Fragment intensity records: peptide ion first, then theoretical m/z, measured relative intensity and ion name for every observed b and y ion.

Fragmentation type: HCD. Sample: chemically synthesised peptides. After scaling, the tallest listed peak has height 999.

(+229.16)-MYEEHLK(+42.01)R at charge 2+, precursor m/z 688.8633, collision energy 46
<peaks>
1. 175.119; 999 "y_1"
2. 345.224; 190 "y_2"
3. 361.211; 549 "b_1"
4. 458.309; 100 "y_3"
5. 460.213; 130 "b_5 2+"
6. 524.274; 370 "b_2"
7. 595.367; 400 "y_4"
8. 653.317; 779 "b_3"
9. 724.410; 140 "y_5"
10. 782.359; 869 "b_4"
11. 919.418; 180 "b_5"
12. 1016.516; 60 "y_7"
</peaks>

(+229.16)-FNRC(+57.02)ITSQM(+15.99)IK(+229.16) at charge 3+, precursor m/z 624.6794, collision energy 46
<peaks>
1. 324.195; 430 "b_3 2+"
2. 376.276; 999 "y_1"
3. 377.239; 320 "b_1"
4. 404.210; 170 "b_4 2+"
5. 460.752; 50 "b_5 2+"
6. 489.360; 490 "y_2"
7. 491.282; 280 "b_2"
8. 511.276; 130 "b_6 2+"
9. 554.792; 180 "b_7 2+"
10. 613.328; 20 "y_8 2+"
11. 618.821; 310 "b_8 2+"
12. 636.395; 20 "y_3"
13. 647.383; 160 "b_3"
14. 807.413; 50 "b_4"
15. 920.497; 30 "b_5"
16. 1021.545; 50 "b_6"
17. 1108.577; 140 "b_7"
18. 1225.648; 30 "y_8"
19. 1236.636; 110 "b_8"
20. 1495.792; 100 "y_10"
</peaks>

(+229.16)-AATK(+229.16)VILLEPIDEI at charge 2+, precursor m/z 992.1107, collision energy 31
<peaks>
1. 301.207; 20 "b_1"
2. 372.244; 20 "b_2"
3. 376.171; 30 "y_3"
4. 578.397; 270 "b_7 2+"
5. 586.308; 360 "y_5"
6. 634.939; 340 "b_8 2+"
7. 699.460; 999 "b_9 2+"
8. 715.351; 50 "y_6"
9. 747.987; 200 "b_10 2+"
10. 804.529; 170 "b_11 2+"
11. 830.550; 30 "b_4"
12. 862.042; 310 "b_12 2+"
13. 926.563; 200 "b_13 2+"
14. 929.618; 60 "b_5"
15. 941.519; 10 "y_8"
16. 1042.703; 80 "b_6"
17. 1155.786; 80 "b_7"
18. 1268.871; 80 "b_8"
19. 1397.913; 140 "b_9"
</peaks>

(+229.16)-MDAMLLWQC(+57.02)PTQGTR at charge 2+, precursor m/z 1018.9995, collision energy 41
<peaks>
1. 175.119; 220 "y_1"
2. 276.167; 30 "y_2"
3. 361.211; 190 "b_1"
4. 461.247; 60 "y_4"
5. 476.238; 999 "b_2"
6. 547.275; 619 "b_3"
7. 659.347; 270 "y_6"
8. 678.315; 969 "b_4"
9. 791.399; 929 "b_5"
10. 819.378; 170 "y_7"
11. 904.483; 619 "b_6"
12. 947.436; 180 "y_8"
13. 1090.563; 120 "b_7"
14. 1133.516; 320 "y_9"
15. 1218.621; 70 "b_8"
16. 1246.600; 250 "y_10"
17. 1359.684; 150 "y_11"
18. 1490.724; 120 "y_12"
19. 1561.761; 330 "y_13"
20. 1676.788; 80 "y_14"
21. 1862.880; 40 "b_14"
</peaks>